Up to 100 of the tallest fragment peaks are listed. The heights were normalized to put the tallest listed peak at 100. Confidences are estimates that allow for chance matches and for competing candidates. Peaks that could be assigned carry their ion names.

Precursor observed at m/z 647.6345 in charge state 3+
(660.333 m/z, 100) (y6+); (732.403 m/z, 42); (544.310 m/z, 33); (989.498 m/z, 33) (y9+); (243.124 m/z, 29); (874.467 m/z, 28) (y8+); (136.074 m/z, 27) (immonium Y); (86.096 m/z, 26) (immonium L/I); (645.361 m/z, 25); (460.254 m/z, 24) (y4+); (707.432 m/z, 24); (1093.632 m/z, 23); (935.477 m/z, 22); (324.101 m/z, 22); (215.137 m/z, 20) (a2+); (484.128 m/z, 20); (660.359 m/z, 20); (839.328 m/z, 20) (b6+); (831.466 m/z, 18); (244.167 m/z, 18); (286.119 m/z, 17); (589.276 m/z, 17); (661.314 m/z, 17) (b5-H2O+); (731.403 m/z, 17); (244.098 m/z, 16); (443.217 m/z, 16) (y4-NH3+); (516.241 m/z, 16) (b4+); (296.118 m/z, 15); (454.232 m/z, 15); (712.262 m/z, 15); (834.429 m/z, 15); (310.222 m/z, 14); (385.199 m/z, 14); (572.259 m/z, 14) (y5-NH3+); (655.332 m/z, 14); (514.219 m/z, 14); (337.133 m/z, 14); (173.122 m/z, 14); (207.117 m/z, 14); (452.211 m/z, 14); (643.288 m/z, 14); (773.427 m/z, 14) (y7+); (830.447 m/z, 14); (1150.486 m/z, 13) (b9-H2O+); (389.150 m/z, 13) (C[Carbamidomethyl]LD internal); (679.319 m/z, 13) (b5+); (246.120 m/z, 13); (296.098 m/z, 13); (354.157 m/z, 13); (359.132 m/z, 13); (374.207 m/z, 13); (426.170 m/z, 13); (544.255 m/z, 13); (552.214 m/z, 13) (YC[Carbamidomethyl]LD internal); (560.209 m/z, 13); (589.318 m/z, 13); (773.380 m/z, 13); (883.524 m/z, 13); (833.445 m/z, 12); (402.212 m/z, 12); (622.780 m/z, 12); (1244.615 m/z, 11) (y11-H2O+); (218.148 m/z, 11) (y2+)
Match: ELIC[Carbamidomethyl]YC[Carbamidomethyl]LDTIAENQAK (high)
Mods: carbamidomethylation on C4 and carbamidomethylation on C6
Monoisotopic mass: 1939.9019 Da
Backbone bonds with an ion: 9 of 15
Protein match: DNA repair protein XRCC4 (XRCC4, Q13426)
Position in protein: 125-140
Precursor neutral mass: 1939.882 Da
Residues whose order the peaks leave open: E1-C4, A11-E12, N13-Q14, A15-K16

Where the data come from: Sample from Homo sapiens. Sample details: material: induced pluripotent stem cells; strain: 32R1-P32. The protein sample was treated with trypsin for digestion. MS instrument: TripleTOF 5600.